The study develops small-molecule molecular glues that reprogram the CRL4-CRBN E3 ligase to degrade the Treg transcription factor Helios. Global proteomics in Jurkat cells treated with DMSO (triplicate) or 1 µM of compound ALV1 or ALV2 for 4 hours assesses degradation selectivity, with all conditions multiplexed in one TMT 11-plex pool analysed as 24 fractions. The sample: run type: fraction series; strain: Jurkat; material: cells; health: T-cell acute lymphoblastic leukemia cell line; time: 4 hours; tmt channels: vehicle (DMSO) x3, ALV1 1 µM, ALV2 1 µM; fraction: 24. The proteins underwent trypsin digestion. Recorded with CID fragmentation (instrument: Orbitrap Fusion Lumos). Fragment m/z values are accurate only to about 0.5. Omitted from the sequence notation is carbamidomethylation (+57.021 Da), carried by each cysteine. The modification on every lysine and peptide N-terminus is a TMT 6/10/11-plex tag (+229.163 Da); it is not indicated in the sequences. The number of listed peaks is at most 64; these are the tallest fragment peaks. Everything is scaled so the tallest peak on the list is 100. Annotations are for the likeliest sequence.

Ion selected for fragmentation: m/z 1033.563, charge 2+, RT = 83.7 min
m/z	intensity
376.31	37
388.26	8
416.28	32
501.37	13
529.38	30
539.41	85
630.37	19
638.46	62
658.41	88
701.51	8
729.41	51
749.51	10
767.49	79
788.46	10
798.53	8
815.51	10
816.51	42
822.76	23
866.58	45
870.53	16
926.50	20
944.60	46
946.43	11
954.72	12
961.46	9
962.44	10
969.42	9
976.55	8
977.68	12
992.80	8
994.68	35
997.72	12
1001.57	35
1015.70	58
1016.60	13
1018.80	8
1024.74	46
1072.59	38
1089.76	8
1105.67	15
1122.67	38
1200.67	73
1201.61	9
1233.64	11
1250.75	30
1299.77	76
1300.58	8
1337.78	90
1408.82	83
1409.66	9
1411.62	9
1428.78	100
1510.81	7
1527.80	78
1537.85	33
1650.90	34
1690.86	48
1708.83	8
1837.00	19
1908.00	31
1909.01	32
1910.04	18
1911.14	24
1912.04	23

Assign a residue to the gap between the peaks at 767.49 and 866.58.
The peaks are 99.09 apart, matching valine (V) with residue mass 99.07.

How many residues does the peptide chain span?
14 residues in total.

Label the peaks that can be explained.
mz,ion
376.31,y1
388.26,a2
416.28,b2
501.37,a3
529.38,b3
539.41,y2
630.37,a4
638.46,y3
658.41,b4
701.51,a5
729.41,b5
749.51,y4-H2O
767.49,y4
788.46,a6
798.53,b6-H2O
816.51,b6
866.58,y5
926.50,b7-H2O
944.60,b7
976.55,y6-H2O
977.68,y6-NH3
994.68,y6
1024.74,precursor-H2O 2+
1072.59,b8
1105.67,y7-NH3
1122.67,y7
1200.67,b9
1201.61,b9 13C
1233.64,y8-NH3
1250.75,y8
1299.77,b10
1300.58,b10 13C
1337.78,y9
1408.82,y10
1409.66,y10 13C
1428.78,b11
1510.81,b12-NH3
1527.80,b12
1537.85,y11
1650.90,y12
1690.86,b13

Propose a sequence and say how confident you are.
GELEASQQQVEVYK
P(correct): 0.99
Next best: none

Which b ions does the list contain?
b2, b3, b4, b5, b6, b7, b8, b9, b10, b11, b12 and b13.

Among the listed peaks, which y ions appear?
y1, y2, y3, y4, y5, y6, y7, y8, y9, y10, y11 and y12.

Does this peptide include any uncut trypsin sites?
No, none.

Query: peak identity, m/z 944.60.
Peak at m/z 944.60, assigned b7: the first 7 residues (GELEASQ), charge 1+.